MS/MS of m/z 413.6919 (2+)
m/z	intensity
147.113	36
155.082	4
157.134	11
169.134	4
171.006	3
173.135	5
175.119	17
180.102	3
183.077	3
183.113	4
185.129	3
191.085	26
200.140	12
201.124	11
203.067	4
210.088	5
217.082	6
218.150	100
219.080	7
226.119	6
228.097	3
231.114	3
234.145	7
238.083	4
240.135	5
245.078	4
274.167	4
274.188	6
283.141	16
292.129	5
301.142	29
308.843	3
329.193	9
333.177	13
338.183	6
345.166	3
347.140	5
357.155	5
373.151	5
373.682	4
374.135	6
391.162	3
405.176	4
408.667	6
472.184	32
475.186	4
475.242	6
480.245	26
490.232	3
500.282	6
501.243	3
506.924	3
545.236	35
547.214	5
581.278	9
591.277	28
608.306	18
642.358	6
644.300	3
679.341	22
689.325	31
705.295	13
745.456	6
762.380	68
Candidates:
1) M[+15.9949]AQFDAK (confidence 0.99)
Chemical formula: C35H55N9O12S; Calculated mass: 825.3691 Da; Precursor error: +0.2 ppm; Explained intensity: 48%; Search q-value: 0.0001; Organism: Mus musculus; Observed mass: 825.369 Da; Residues the ladder does not order: none
Fragment annotation: 147.113 [y1] | 218.150 [y2] | 333.177 [y3] | 480.245 [y4] | 608.306 [y5] | 679.341 [y6] | 219.080 [b2] | 347.140 [b3] | 200.140 [y2-H2O] | 201.124 [y2-NH3] | 591.277 [y5-NH3] | 155.082 [b2-CH4SO] | 283.141 [b3-CH4SO] | 545.236 [b5-CH4SO] | 191.085 [a2] | 405.176 [precursor-NH3²⁺] | 391.162 [internal QFD]

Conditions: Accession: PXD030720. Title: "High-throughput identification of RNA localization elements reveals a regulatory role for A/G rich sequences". Taxonomy: Mus musculus. Enzyme used for proteolysis: trypsin. Spectra were acquired on Q Exactive HF. Fragment m/z values are singly charged equivalents where a charge could be assigned, and as recorded otherwise.